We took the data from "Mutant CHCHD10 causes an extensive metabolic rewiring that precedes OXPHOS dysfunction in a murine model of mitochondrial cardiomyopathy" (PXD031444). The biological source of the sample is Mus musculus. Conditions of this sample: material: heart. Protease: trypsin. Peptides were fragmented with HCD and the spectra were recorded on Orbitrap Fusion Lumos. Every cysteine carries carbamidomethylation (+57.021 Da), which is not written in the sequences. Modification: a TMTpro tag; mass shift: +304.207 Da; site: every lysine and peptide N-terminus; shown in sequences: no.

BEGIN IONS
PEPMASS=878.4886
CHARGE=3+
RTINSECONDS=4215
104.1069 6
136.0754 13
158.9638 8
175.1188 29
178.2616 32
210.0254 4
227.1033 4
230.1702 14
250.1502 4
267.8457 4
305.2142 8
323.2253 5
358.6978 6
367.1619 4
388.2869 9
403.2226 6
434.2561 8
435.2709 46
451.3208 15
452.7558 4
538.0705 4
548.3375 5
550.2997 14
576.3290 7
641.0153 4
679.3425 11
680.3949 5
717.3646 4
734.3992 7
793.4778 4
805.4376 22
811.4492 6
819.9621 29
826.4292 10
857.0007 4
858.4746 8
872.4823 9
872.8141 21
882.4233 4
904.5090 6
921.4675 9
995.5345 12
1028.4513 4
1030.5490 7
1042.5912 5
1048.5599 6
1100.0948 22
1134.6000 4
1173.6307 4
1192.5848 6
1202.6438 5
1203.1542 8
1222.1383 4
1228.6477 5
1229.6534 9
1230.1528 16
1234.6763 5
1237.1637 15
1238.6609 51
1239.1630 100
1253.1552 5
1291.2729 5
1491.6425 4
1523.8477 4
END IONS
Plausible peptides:
* EFVISDRKELEEDFIR (prob. 0.99)
Calculated mass: 2632.4358 Da
Mass error: +3.1 ppm
Bonds covered: 11 of 15
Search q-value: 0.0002
Source protein: Coactosin-like protein (Cotl1, Q9CQI6)
Location: 111-126
Stretches of unproven order: F2-V3, S5-D6, K8-E9, L10-E11
Fragment annotation:
- y1, 175.12
- y3, 435.27
- y4, 550.30
- y5, 679.34
- y7, 921.47
- y10²⁺, 819.96
- b1, 434.26
- b3, 680.39
- b4, 793.48
- b6, 995.53
- b7²⁺, 576.33
- b9²⁺, 857.00
- b12²⁺, 1042.59
- b13²⁺, 1100.09
- b14²⁺, 1173.63
- y10-NH3²⁺, 811.45
- b7-NH3, 1134.60
- precursor-H2O³⁺, 872.48
- precursor-NH3³⁺, 872.81
- intact tag, 305.21